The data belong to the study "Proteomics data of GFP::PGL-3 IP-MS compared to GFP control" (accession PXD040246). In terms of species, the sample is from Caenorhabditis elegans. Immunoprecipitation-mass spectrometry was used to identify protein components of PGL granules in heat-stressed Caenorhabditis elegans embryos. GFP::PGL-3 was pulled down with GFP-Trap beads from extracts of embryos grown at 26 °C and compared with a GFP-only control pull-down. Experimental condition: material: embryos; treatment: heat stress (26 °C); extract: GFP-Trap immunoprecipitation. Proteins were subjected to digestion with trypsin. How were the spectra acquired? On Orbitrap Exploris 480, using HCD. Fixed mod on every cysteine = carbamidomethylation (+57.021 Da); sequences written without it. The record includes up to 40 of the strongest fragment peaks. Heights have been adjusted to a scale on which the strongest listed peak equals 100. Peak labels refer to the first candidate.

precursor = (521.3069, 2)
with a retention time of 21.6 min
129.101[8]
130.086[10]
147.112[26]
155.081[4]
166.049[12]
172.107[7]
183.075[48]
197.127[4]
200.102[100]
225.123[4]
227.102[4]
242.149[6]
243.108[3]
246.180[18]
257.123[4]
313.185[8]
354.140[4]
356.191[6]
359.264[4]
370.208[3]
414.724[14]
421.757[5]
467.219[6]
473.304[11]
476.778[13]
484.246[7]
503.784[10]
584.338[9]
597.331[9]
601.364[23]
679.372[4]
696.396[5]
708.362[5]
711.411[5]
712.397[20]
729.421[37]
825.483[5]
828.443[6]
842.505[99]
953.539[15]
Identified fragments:
- y1-H2O+, 129.101
- y1-NH3+, 130.086
- y1+, 147.112
- a2+, 172.107
- b2-NH3+, 183.075
- b2+, 200.102
- int QL, 242.149
- int QN, 243.108
- y2+, 246.180
- int QQ, 257.123
- b3+, 313.185
- int QNL, 356.191
- y3+, 359.264
- int QLQ, 370.208
- y7++, 421.757
- y4+, 473.304
- int LQQN, 484.246
- y5-NH3+, 584.338
- y5+, 601.364
- y6-NH3+, 712.397
- y6+, 729.421
- y7-NH3+, 825.483
- y7+, 842.505
- y8-NH3+, 953.539
Sequence: AQLQQNLVK, almost certain, 99%
Modifications: none | Formula: C45H80N14O14 | Calculated monoisotopic mass: 1040.5978 Da | Intensity explained: 82% | Cleavages seen: 7 of 8 | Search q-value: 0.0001 | Precursor neutral mass: 1040.599 Da